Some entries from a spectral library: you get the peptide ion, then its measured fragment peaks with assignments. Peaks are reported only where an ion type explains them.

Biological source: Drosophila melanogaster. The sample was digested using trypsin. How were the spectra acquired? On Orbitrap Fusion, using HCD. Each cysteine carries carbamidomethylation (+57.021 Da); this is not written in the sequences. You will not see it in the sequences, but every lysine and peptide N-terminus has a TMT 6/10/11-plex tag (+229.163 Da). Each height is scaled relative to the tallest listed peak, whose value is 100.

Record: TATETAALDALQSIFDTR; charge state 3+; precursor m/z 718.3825
120.08   11 "Imm-F" / 157.13   16 "int(AL-CO)" / 175.12   23 "y(1)" / 185.13   8 "int(AL)" / 229.12   17 "int(LD)" / 230.17   12 "whole tag" / 276.17   100 "y(2)" / 300.16   18 "int(ALD)" / 402.26   13 "b(2)" / 503.30   9 "b(3)"
538.26   10 "y(4)" / 632.34   27 "b(4)" / 651.34   9 "y(5)" / 715.38   38 "b(5)-H2O" / 733.39   36 "b(5)" / 738.38   40 "y(6)" / 804.43   74 "b(6)" / 848.42   14 "y(7)-H2O" / 866.44   32 "y(7)" / 875.46   81 "b(7)"
979.53   11 "y(8)" / 1050.55   13 "y(9)" / 1103.57   16 "b(9)" / 1165.58   27 "y(10)"
Est. probability: 99%

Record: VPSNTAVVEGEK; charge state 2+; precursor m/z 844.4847
230.17   100 "whole tag" / 299.13   5 "int(PSN)" / 301.24   45 "a(1)" / 329.24   61 "b(1)" / 376.28   19 "y(1)" / 426.29   5 "b(2)" / 471.22   11 "int(PSNTA)" / 562.34   22 "y(3)" / 691.38   11 "y(4)" / 790.45   16 "y(5)"
799.45   7 "b(6)" / 1359.73   14 "y(11)"
Est. probability: 99%

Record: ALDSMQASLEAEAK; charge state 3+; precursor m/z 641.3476
230.17   79 "whole tag" / 301.21   99 "b(1)" / 376.28   81 "y(1)" / 447.31   58 "y(2)" / 529.32   37 "b(3)" / 576.36   60 "y(3)" / 598.34   28 "b(4)-H2O" / 616.35   100 "b(4)" / 647.39   34 "y(4)" / 747.38   90 "b(5)"
776.43   22 "y(5)" / 875.45   40 "b(6)" / 1015.51   54 "b(8)-H2O"
Est. probability: 99%

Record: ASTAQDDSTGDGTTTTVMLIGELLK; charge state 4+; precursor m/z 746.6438
230.17   20 "whole tag" / 244.09   20 "int(QD)" / 300.16   15 "int(IGE)" / 376.28   88 "y(1)" / 471.28   17 "b(3)-H2O" / 489.29   42 "b(3)" / 489.36   100 "y(2)" / 560.32   82 "b(4)" / 602.44   45 "y(3)" / 688.38   44 "b(5)"
731.49   34 "y(4)" / 788.51   84 "y(5)" / 803.41   34 "b(6)" / 901.59   28 "y(6)" / 918.43   67 "b(7)" / 988.45   14 "b(8)-NH3" / 1005.47   27 "b(8)"
Est. probability: 99%